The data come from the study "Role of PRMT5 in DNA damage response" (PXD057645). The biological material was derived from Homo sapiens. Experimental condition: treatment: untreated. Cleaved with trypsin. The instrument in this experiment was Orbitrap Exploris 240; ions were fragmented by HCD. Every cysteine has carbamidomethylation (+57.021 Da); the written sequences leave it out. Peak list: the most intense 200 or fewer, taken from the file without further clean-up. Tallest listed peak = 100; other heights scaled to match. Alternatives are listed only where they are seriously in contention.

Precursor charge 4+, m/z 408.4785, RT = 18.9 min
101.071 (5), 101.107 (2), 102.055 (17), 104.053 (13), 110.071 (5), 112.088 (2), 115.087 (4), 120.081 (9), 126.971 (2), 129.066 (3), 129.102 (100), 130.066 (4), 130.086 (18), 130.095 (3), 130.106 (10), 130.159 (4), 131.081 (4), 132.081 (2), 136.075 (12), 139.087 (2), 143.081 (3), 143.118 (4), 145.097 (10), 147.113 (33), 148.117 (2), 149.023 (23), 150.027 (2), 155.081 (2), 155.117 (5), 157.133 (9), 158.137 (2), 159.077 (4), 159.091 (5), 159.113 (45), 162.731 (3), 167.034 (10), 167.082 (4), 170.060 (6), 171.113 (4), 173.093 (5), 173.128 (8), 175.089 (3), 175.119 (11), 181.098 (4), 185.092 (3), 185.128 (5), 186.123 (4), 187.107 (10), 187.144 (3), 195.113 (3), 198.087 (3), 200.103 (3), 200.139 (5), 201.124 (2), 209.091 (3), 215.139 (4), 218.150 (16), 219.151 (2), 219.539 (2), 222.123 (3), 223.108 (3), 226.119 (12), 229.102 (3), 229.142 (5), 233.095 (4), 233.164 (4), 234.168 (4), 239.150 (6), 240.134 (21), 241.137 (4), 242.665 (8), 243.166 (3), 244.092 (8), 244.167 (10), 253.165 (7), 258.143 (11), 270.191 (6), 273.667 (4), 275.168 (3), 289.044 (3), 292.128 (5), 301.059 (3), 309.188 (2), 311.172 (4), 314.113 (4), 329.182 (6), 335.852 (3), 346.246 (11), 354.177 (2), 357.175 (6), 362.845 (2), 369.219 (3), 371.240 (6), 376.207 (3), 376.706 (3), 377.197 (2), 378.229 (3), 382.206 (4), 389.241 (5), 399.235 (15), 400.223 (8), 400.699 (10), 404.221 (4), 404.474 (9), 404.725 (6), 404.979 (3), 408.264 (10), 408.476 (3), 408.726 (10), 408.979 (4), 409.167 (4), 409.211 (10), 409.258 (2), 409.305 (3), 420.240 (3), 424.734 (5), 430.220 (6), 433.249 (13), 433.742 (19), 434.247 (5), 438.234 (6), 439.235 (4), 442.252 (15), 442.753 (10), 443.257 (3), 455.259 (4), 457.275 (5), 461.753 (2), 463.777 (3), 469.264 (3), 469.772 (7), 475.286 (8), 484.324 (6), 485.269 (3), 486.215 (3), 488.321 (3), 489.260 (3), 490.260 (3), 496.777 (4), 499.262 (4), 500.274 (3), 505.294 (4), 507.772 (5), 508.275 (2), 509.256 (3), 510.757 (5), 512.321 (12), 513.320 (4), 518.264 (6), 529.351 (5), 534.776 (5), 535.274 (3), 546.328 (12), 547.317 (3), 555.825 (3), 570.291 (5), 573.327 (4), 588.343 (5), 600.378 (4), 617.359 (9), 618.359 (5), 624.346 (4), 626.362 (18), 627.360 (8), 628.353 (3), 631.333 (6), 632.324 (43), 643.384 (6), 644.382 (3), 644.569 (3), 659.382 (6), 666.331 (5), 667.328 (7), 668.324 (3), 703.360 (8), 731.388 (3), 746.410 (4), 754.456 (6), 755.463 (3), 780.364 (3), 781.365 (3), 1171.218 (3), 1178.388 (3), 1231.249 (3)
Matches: {"LRELNKEMAAEKAK": 0.99}
Modifications: none
Chemical formula: C69H123N21O22S
Share of listed intensity explained: 41%
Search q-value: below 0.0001
Precursor neutral mass: 1629.885 Da
Peaks accounted for: 129.102: y1-H2O, 147.113: y1, 433.742: b7-NH3++, 130.086: y1-NH3, 626.362: b5, 102.055: imm(E), 218.150: y2, 399.235: b3, 442.252: b7++, 433.249: b7-H2O++, 104.053: imm(M), 512.321: b4, 546.328: y5, 346.246: y3, 442.753: b7++ M+1, 617.359: y6, 475.286: y4, 627.360: b5 M+1, 253.165: b2-NH3, 484.324: a4, 371.240: a3, 754.456: b6, 270.191: b2, 329.182: int. AEK, 357.175: int. ELN, 430.220: y8-H2O++, 457.275: y4-H2O, 200.139: y2-H2O, 534.776: b9-NH3++, 570.291: b10-NH3++, 618.359: y6 M+1, 434.247: b7-NH3++ M+1, 507.772: b8++, 229.142: y4-H2O++, 499.262: b8-NH3++, 273.667: y5++, 311.172: int. AEK-H2O, 382.206: b3-NH3, 404.221: p-NH3++++, 513.320: b4 M+1, 485.269: int. ELNK, 408.476: p++++, 369.219: b6-NH3++, 443.257: b7++ M+2, 535.274: b9-NH3++ M+1, 755.463: b6 M+1, 335.852: y9+++, 148.117: y1 M+1, 101.107: imm(K), 219.151: y2 M+1, 508.275: b8++ M+1, 201.124: y2-NH3, 309.188: y6++, 112.088: imm(R-NH3)